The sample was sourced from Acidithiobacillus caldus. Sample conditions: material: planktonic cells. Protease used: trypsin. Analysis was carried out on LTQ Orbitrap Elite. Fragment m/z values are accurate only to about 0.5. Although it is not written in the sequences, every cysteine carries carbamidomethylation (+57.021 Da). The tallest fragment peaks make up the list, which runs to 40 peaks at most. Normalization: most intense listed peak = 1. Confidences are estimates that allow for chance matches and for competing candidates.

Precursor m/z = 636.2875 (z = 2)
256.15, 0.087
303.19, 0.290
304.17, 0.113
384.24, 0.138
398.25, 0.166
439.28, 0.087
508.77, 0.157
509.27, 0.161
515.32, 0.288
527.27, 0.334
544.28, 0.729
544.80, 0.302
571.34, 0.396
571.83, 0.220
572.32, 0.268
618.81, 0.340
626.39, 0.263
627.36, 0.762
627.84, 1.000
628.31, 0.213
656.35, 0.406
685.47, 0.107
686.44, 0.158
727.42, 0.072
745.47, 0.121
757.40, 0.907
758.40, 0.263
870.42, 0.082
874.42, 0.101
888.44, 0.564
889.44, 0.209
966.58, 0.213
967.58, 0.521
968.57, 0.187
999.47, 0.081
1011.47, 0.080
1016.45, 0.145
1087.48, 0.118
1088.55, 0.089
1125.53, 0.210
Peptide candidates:
* ALAQMTEEHNQ (0.99)
Mods: none; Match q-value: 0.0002; Protein: Pyrroline-5-carboxylate reductase (proC, A0A1E7YIF4); Organism: Acidithiobacillus caldus; Neutral mass: 1270.560 Da; Residues whose order the peaks leave open: A1-L2
Explained peaks: y6 = 757.40, precursor-H2O^2 = 627.36, y9^2 = 544.28, y7 = 888.44, y5 = 656.35, y4 = 527.27, b5 = 515.32, y6 iso1 = 758.40, b10 = 1125.53, y7 iso1 = 889.44, y3 = 398.25, y8^2 = 508.77, y8 = 1016.45, b4 = 384.24, b7 = 745.47, y9 = 1087.48, b8 = 874.42, y9 iso1 = 1088.55, b3 = 256.15, y7-H2O = 870.42, y8-NH3 = 999.47, b9 = 1011.47, b7-H2O = 727.42